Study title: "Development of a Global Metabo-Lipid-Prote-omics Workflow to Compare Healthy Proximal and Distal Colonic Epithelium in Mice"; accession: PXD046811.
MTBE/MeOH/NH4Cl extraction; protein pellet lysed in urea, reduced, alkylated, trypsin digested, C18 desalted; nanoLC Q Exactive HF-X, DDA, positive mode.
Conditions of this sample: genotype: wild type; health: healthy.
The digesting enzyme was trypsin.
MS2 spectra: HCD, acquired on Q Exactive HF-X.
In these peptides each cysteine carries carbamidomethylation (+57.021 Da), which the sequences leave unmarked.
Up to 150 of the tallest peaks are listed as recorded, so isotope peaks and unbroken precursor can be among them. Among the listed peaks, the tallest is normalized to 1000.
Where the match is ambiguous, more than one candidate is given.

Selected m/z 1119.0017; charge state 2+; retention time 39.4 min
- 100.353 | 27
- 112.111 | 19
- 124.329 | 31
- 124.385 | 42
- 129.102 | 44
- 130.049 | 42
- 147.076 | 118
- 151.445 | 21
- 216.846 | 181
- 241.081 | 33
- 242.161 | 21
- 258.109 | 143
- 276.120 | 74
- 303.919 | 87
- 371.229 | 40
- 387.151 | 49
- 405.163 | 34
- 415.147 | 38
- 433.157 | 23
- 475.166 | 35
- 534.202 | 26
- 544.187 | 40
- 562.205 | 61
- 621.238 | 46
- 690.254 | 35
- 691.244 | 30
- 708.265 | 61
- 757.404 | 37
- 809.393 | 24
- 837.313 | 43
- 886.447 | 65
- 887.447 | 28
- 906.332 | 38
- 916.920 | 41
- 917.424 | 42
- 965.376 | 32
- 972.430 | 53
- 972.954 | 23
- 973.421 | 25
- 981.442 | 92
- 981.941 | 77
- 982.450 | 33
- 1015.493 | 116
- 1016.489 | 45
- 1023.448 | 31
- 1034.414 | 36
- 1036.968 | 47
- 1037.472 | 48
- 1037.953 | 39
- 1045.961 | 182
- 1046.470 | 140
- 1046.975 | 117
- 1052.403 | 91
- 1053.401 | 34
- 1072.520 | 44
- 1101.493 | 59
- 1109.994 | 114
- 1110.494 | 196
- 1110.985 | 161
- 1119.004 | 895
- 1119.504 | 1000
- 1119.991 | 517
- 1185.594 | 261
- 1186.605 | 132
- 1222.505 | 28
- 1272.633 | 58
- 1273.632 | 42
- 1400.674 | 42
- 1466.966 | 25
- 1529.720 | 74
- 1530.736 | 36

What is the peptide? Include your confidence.
  KLEKEEEEGISQESSEEEQ, probability 0.99

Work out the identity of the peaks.
130.05: y1-NH3, 147.08: y1, 258.11: y2-H2O, 276.12: y2, 371.23: b3, 387.15: y3-H2O, 405.16: y3, 433.16: internal ESSE, 475.17: internal SEEE, 534.20: y4, 621.24: y5, 690.25: y6-H2O, 691.24: y6-NH3, 708.27: y6, 757.40: b6, 837.31: y7, 886.45: b7, 887.45: b7 iso1, 916.92: b16²⁺, 917.42: b16²⁺ iso1, 965.38: y8, 972.43: b17-H2O²⁺, 981.44: b17²⁺, 981.94: b17²⁺ iso1, 982.45: b17²⁺ iso2, 1015.49: b8, 1016.49: b8 iso1, 1036.97: b18-H2O²⁺, 1037.47: b18-H2O²⁺ iso1, 1045.96: b18²⁺, 1046.47: b18²⁺ iso1, 1046.98: b18²⁺ iso2, 1052.40: y9, 1053.40: y9 iso1, 1072.52: b9, 1109.99: p-H2O²⁺, 1110.49: p-NH3²⁺, 1119.00: p²⁺, 1119.50: p²⁺ iso1, 1185.59: b10, 1186.61: b10 iso1, 1222.51: y11, 1272.63: b11, 1273.63: b11 iso1, 1400.67: b12, 1529.72: b13, 1530.74: b13 iso1

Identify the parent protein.
High mobility group protein HMG-I/HMG-Y (Hmga1, P17095), residues 89 to 107; the same sequence is also encoded elsewhere (other genes: 1).

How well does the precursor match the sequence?
From the calculated m/z, 1119.0006, an error of +1.0 ppm follows.

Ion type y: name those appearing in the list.
y1, y2, y3, y4, y5, y6, y7, y8, y9 and y11.